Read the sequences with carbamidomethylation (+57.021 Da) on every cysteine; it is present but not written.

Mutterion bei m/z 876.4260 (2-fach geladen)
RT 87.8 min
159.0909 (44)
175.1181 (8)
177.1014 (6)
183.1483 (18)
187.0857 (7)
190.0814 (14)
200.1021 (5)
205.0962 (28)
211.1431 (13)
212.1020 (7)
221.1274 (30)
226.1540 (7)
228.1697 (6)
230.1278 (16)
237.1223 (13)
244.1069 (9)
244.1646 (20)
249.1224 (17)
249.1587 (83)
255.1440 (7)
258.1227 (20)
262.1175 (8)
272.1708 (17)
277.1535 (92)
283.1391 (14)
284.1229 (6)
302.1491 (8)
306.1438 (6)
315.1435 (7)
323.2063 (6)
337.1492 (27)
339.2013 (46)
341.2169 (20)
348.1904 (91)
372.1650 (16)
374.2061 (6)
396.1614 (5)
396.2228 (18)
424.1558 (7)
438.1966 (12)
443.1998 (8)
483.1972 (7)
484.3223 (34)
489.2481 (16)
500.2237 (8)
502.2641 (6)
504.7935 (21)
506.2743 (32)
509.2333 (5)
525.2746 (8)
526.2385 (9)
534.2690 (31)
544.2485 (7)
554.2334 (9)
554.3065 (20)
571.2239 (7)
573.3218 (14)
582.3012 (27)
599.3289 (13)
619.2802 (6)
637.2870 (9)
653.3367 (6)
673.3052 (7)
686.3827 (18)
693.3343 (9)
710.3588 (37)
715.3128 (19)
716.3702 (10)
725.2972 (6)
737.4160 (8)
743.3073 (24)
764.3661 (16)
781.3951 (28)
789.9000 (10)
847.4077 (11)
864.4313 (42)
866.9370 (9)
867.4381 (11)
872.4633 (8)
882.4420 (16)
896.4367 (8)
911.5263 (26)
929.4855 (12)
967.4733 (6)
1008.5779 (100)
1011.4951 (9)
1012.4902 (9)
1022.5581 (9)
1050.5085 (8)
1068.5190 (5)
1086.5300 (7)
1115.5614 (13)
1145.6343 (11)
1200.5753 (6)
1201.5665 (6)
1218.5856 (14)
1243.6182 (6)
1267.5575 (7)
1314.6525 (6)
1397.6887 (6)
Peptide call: YIAWPLQGWQATFGGG (very strong)
Modifications: none | Elemental formula: C85H114N20O21 | Calculated mass: 1750.8467 Da | Precursor mass error: -5.3 ppm | Bonds covered: 10 of 15 | Precursor neutral mass: 1750.837 Da | Peptide ends: one end was not made by the enzyme | Residues whose order the peaks leave open: Y1-I2, P5-Q7
Peak identities:
y3: 190.0814
y4: 337.1492
y5: 438.1966
y6: 509.2333
y7: 637.2870
y12: 1218.5856
b2: 277.1535
b3: 348.1904
b4: 534.2690
b7: 872.4633
b8: 929.4855
b9: 1115.5614
b10: 1243.6182
b11: 1314.6525
y7-H2O: 619.2802
y12-H2O: 1200.5753
y12-NH3: 1201.5665
b12-H2O: 1397.6887
a2: 249.1587
a4: 506.2743
int(FGG): 262.1175
int(TFG): 306.1438
int(PLQ): 339.2013
int(QGW): 372.1650
int(PLQG): 396.2228
int(GWQA): 443.1998
int(QGWQ): 500.2237
int(PLQGW): 582.3012
int(PLQGWQ): 710.3588
immonium W: 159.0909

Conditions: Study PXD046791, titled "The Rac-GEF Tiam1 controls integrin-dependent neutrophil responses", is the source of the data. Species sampled: Mus musculus. Enzyme used for proteolysis: trypsin. Fragmentation was carried out by HCD, with Orbitrap Fusion Lumos as the instrument.